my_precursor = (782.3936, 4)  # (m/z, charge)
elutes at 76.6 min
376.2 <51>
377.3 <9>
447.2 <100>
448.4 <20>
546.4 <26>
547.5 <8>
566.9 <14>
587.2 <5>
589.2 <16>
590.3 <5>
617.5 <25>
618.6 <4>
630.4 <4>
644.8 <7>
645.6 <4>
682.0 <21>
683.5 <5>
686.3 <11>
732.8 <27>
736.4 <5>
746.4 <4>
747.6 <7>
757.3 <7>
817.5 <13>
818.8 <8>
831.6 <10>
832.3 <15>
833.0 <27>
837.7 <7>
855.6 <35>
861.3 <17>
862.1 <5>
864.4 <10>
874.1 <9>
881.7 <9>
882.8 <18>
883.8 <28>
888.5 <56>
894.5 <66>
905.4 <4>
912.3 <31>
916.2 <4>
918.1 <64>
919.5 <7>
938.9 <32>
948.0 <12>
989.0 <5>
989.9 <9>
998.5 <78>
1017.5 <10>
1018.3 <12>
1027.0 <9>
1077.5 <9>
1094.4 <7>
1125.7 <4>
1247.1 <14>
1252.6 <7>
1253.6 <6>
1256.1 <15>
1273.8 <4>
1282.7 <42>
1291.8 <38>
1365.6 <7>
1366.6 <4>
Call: FDPTQFQDC(+57.02)IIQGLTETGTDLEAVAK(+229.16)
Match probability: 0.99
Alternative assignments: none in contention
Mods: carbamidomethylation on C9 and a TMT 6/10/11-plex tag on K26 | Formula: C134[13C]4H217N32[15N]O47S | Precursor error: +0.7 ppm | Order taken from the database: F1-Q5, D8-I10, G13-L14, E16-T17, G18-L21, E22-A23
Identified fragments: y1 (376.2), y1 13C (377.3), y2 (447.2), y2 13C (448.4), y3 (546.4), y3 13C (547.5), y9++ (566.9), b5 (589.2), b5 13C (590.3), y4 or y10++ (617.5), y11++ (682.0), y12++ (732.8), b6 (736.4), y5 (746.4), y14++ (817.5), b14++ (832.3), b7 (864.4), b15-H2O++ (874.1), y15++ (881.7), b15++ (882.8), b17-H2O++ (989.0), b18-H2O++ (1017.5), b10 (1252.6), b10 13C (1253.6), b11 (1365.6), b11 13C (1366.6)

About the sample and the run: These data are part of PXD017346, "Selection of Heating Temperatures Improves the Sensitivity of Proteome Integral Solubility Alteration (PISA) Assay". Material from Homo sapiens was analysed. Protease: trypsin. Peptides were fragmented with CID and the spectra were recorded on Orbitrap Fusion. Fragment m/z values are accurate only to about 0.5.